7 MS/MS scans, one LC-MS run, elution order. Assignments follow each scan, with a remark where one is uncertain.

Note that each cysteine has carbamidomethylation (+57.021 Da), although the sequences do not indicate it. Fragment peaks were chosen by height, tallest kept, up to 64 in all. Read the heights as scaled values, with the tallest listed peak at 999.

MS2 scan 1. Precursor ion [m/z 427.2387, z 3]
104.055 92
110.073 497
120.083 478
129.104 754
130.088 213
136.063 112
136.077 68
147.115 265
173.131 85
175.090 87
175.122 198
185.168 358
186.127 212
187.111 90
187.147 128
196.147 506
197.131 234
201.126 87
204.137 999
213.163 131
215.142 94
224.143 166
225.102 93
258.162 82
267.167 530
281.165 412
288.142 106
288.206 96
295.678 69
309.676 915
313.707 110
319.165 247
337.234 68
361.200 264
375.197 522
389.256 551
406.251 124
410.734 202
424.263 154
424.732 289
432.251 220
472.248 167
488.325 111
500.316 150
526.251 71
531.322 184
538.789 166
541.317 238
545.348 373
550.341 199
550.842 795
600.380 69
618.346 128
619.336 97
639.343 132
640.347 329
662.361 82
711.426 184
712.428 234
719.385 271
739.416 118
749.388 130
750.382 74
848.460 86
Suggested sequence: QILS(-h2o)HGMVLDGK
Probability: 65%
Annotation:
mz,ion
147.12,y1
204.14,y2
319.17,y3
432.25,y4
531.32,y5
662.36,y6
719.39,y7
424.26,b4
281.17,b5²⁺
618.35,b6
309.68,b6²⁺
749.39,b7
375.20,b7²⁺
848.46,b8
424.73,b8²⁺
538.79,b10²⁺
129.10,y1-H2O
130.09,y1-NH3
186.13,y2-H2O
187.11,y2-NH3
224.14,b2-H2O
406.25,b4-H2O
185.17,int VL-CO
213.16,int VL
288.14,int GMV
104.06,immonium M
110.07,immonium H

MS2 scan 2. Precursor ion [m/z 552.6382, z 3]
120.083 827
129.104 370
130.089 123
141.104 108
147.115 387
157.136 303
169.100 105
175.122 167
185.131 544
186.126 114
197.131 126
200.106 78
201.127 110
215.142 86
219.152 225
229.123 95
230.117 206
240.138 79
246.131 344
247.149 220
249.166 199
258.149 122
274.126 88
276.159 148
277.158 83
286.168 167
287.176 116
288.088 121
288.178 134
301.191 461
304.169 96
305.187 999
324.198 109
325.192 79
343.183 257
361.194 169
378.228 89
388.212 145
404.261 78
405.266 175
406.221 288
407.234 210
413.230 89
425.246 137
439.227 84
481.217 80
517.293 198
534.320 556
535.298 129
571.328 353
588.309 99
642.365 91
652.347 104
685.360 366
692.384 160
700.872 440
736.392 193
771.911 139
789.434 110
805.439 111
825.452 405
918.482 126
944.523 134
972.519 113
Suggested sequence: IAAPAGEKEFAPIADR
Probability: 99%
PTMs: none
Explained intensity: 28%
Bond coverage: 9 of 15
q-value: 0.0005
Annotation:
mz,ion
175.12,y1
571.33,y5
286.17,y5²⁺
642.37,y6
789.43,y7
918.48,y8
652.35,y12²⁺
700.87,y13²⁺
736.39,y14²⁺
771.91,y15²⁺
185.13,b2
157.14,a2
240.14,int AAP
120.08,immonium F

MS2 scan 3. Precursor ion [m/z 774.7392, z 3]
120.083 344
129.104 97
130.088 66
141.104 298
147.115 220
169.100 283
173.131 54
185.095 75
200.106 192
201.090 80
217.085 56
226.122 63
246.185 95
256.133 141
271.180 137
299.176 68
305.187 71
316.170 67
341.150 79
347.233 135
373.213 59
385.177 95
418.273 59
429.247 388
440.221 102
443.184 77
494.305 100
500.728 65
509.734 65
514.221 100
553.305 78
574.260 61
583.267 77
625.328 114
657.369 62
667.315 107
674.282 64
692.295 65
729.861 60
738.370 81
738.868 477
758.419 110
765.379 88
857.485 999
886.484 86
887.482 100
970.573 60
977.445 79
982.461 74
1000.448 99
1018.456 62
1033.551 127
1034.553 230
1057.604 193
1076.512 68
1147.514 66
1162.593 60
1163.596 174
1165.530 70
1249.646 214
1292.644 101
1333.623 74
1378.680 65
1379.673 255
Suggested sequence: EAMM(ox)GRPGATFVSIPQDVISAK picked at isotope +1
Probability: 70%
Runners-up: EAM(ox)MGRPGATFVSIPQDVISAK picked at isotope +1 (confidence 20%)
Annotation for the leading candidate:
mz,ion
147.12,y1
305.19,y3
418.27,y4
857.49,y8
429.25,y8²⁺
970.57,y9
1057.60,y10
201.09,b2
692.30,b6
1018.46,b10
509.73,b10²⁺
1165.53,b11
583.27,b11²⁺
129.10,y1-H2O
130.09,y1-NH3
758.42,y15-NH3²⁺
674.28,b6-H2O
1000.45,b10-H2O
500.73,b10-H2O²⁺
1147.51,b11-H2O
574.26,b11-H2O²⁺
1333.62,b13-H2O
667.32,b13-H2O²⁺
226.12,int PQ
341.15,int PQD
440.22,int PQDV
553.31,int PQDVI
120.08,immonium F

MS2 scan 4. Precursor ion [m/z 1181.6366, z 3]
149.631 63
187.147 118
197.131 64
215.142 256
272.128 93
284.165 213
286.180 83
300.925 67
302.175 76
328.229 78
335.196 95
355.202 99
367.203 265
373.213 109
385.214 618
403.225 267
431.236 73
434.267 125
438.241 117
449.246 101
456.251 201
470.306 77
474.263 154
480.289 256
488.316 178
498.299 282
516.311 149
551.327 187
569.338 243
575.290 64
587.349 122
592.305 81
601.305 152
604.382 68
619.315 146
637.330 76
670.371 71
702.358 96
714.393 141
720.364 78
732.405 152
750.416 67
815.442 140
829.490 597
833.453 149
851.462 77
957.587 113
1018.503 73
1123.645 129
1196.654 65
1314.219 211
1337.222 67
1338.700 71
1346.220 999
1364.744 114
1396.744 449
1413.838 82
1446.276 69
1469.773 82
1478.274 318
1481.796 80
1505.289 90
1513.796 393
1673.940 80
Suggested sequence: LTSTIAYTPTTFQQTVDLM(ox)GTGQLKPQGIVTSK picked at isotope +1
Probability: 90%
PTMs: oxidation on M19
Explained intensity: 72%
Bond coverage: 15 of 32
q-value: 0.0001
Protein: Butanediol dehydrogenase (bdhA, A0A1D2L4Z9)
Taxon: Brochothrix thermosphacta
Annotation:
mz,ion
335.20,y3
434.27,y4
604.38,y6
829.49,y8
957.59,y9
1413.84,y14
1673.94,y16
1196.65,y22²⁺
1346.22,y25²⁺
1396.74,y26²⁺
1478.27,y27²⁺
1513.80,y28²⁺
215.14,b2
302.18,b3
403.23,b4
516.31,b5
587.35,b6
750.42,b7
851.46,b8
1469.77,b27²⁺
1314.22,y25-CH4SO²⁺
1337.22,y25-H2O²⁺
1364.74,y26-CH4SO²⁺
1446.28,y27-CH4SO²⁺
1481.80,y28-CH4SO²⁺
1505.29,y28-NH3²⁺
197.13,b2-H2O
284.17,b3-H2O
385.21,b4-H2O
498.30,b5-H2O
569.34,b6-H2O
732.41,b7-H2O
833.45,b8-H2O
187.15,a2
488.32,a5
286.18,int TIA
373.21,int STIA
449.25,int TIAY
575.29,int PTTFQ

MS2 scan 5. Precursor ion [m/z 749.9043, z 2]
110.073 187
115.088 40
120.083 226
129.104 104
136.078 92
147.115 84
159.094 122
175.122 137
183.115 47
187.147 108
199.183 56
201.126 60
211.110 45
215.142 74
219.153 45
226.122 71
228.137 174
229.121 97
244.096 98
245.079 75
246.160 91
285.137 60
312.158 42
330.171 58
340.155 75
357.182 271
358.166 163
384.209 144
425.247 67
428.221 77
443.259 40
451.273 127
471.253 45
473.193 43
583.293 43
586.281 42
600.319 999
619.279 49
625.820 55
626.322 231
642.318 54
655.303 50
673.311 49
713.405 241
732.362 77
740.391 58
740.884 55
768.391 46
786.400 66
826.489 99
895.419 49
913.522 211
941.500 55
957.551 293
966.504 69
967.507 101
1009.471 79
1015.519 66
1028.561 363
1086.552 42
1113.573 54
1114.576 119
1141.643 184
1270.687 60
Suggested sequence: LN(deam)ELDSLIPQEAR
Probability: 95%
PTMs: deamidation on N2
Explained intensity: 48%
Bond coverage: 9 of 12
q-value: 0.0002
Annotation:
mz,ion
175.12,y1
246.16,y2
600.32,y5
713.41,y6
826.49,y7
913.52,y8
1028.56,y9
1141.64,y10
1270.69,y11
229.12,b2
358.17,b3
471.25,b4
586.28,b5
673.31,b6
786.40,b7
583.29,y5-NH3
211.11,b2-H2O
340.16,b3-H2O
655.30,b6-H2O
768.39,b7-H2O
201.13,a2
330.17,a3
443.26,a4
226.12,int PQ
245.08,int N(deam)E
473.19,int N(deam)ELD

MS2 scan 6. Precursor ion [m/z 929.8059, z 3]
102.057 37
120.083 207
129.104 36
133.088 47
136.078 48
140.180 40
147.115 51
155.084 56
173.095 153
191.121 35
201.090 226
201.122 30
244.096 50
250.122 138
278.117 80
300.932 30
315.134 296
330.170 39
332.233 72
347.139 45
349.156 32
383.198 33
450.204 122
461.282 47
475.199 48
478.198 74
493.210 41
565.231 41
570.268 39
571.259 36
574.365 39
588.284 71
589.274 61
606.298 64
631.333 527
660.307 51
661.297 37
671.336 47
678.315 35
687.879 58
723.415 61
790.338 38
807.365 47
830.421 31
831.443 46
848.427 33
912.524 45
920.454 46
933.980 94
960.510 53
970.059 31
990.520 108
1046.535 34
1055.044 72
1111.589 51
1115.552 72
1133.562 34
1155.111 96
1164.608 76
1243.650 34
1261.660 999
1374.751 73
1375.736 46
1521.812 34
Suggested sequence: AENYSLELGSNSFIPGFEEQLEGKK picked at isotope +1
Probability: 99%
PTMs: none
Explained intensity: 80%
Bond coverage: 16 of 24
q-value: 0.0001
Protein: Trigger factor (tig, A0A1D2L5E3)
Taxon: Brochothrix thermosphacta
Annotation:
mz,ion
147.12,y1
332.23,y3
461.28,y4
574.37,y5
960.51,y8
1164.61,y10
1261.66,y11
631.33,y11²⁺
1374.75,y12
687.88,y12²⁺
1521.81,y13
933.98,y17²⁺
990.52,y18²⁺
1055.04,y19²⁺
1111.59,y20²⁺
1155.11,y21²⁺
201.09,b2
315.13,b3
478.20,b4
565.23,b5
678.32,b6
807.37,b7
920.45,b8
129.10,y1-H2O
1243.65,y11-H2O
1046.54,y19-NH3²⁺
660.31,b6-H2O
661.30,b6-NH3
790.34,b7-NH3
173.10,a2
450.20,a4
155.08,int PG
244.10,int EN
250.12,int NY-CO
278.12,int NY
330.17,int SLE
349.16,int NSF
102.06,immonium E
120.08,immonium F
136.08,immonium Y

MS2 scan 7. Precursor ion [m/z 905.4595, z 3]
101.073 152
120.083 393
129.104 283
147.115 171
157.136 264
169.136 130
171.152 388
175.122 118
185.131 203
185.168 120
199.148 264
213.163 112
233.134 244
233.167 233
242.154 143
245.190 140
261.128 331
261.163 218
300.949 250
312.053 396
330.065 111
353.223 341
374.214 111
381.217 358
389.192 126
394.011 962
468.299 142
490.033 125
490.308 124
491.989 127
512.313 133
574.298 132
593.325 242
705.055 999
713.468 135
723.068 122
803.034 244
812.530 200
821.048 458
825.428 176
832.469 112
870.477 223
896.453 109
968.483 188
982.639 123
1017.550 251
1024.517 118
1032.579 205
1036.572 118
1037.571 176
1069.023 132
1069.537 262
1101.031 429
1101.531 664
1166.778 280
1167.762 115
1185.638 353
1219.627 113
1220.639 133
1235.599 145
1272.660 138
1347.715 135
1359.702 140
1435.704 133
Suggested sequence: VVSFNNSLFSQMSSPAFSSIDIHAK picked at isotope +1
Probability: 50%
Runners-up: VVSFN(deam)NSLFSQMSSPAFSSIDIHAK (confidence 20%); VVSFNN(deam)SLFSQMSSPAFSSIDIHAK (confidence 20%)
Protein: LacI family transcriptional regulator (BTBSAS_20211, A0A1D2KQB7)
Taxon: Brochothrix thermosphacta
Annotation for the leading candidate:
mz,ion
147.12,y1
468.30,y4
870.48,y8
1017.55,y9
1185.64,y11
593.33,y11²⁺
1272.66,y12
1359.70,y13
199.15,b2
129.10,y1-H2O
171.15,a2
101.07,immonium Q
120.08,immonium F

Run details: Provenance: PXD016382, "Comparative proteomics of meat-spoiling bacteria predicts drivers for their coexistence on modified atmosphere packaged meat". The sample: material: bacterial cells; medium: meat simulation medium; time: exponential growth phase. Peptides were produced with trypsin as the protease. Instrument: Q Exactive HF-X (fragmentation by HCD).